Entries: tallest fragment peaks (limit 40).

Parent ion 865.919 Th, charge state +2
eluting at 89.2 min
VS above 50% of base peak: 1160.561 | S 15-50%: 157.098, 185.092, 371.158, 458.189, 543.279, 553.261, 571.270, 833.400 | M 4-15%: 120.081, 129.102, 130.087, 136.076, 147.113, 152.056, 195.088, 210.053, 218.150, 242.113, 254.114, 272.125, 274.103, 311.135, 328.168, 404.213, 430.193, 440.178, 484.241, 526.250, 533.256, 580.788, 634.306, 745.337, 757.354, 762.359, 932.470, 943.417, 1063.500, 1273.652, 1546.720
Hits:
1. SPSGELPMVAQTEGEAK - high, 99%
Modifications: none
Elemental formula: C72H119N19O28S
Monoisotopic mass: 1729.8193 Da
Intensity explained: 90%
Backbone bonds with an ion: 13 of 16
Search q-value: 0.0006
Taxon: Caenorhabditis elegans
Explained peaks: 129.102 is y1-H2O, 130.087 is y1-NH3, 147.113 is y1, 157.098 is a2, 185.092 is b2, 218.150 is y2, 242.113 is int PSG, 254.114 is b3-H2O, 272.125 is b3, 274.103 is int SGE, 311.135 is b4-H2O, 328.168 is int PMV, 371.158 is int PSGE, 404.213 is y4, 430.193 is a5, 440.178 is b5-H2O, 458.189 is b5, 484.241 is int PSGEL, 533.256 is y5, 543.279 is a6, 553.261 is b6-H2O, 571.270 is b6, 580.788 is y11²⁺, 634.306 is y6, 745.337 is y7-NH3, 762.359 is y7, 833.400 is y8, 932.470 is y9, 1063.500 is y10, 1160.561 is y11, 1273.652 is y12

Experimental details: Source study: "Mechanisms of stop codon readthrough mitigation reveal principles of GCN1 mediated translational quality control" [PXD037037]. Organisms in this study: Caenorhabditis elegans and Homo sapiens. enzyme=trypsin. Which instrument and fragmentation? Q Exactive HF and HCD.